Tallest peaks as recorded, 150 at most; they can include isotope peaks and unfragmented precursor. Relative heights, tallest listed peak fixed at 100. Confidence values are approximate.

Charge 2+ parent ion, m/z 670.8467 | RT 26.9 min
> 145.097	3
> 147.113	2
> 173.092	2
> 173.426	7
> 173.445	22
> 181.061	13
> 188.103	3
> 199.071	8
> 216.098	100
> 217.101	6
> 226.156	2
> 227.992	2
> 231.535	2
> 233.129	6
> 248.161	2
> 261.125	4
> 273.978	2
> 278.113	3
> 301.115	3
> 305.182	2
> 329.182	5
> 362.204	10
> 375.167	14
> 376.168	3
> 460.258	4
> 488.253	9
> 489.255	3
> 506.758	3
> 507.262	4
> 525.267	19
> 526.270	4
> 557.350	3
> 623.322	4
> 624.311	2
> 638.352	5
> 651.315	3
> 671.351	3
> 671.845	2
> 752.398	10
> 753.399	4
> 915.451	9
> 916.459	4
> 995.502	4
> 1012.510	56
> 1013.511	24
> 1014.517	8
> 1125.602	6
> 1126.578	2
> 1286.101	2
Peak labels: 147.113 y1, 248.161 y2, 305.182 y3, 362.204 y4, 525.267 y5, 638.352 y6, 752.398 y7, 915.451 y8, 1012.510 y9, 506.758 y9 2+, 1125.602 y10, 216.098 b2, 329.182 b3, 199.071 b2-NH3, 188.103 a2, 233.129 PY-CO internal, 261.125 PY internal, 278.113 YN internal, 375.167 PYN internal, 488.253 IPYN internal, 651.315 PYNIY internal, 217.101 b2 M+1, 376.168 PYN internal M+1, 489.255 IPYN internal M+1, 526.270 y5 M+1, 753.399 y7 M+1, 916.459 y8 M+1, 1013.511 y9 M+1, 1014.517 y9 M+2
Candidates, best first:
* SQIPYNIYGGTK - 99%
Modified residues: none | Precursor mass error: +1.2 ppm | Intensity explained: 79% | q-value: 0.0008 | Protein: ATP-dependent DNA helicase PcrA (pcrA, Q18D66) | Location: 369-380 | Organism: Clostridioides difficile | Residues the ladder does not order: S1-Q2

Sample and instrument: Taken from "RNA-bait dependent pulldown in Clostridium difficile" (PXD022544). This sample is of Clostridioides difficile 630 origin. Sample conditions: strain: 630; material: cell lysate; extract: RNA-bait pull-down eluate (streptavidin beads). Digested with trypsin. These are HCD spectra acquired on Orbitrap Fusion.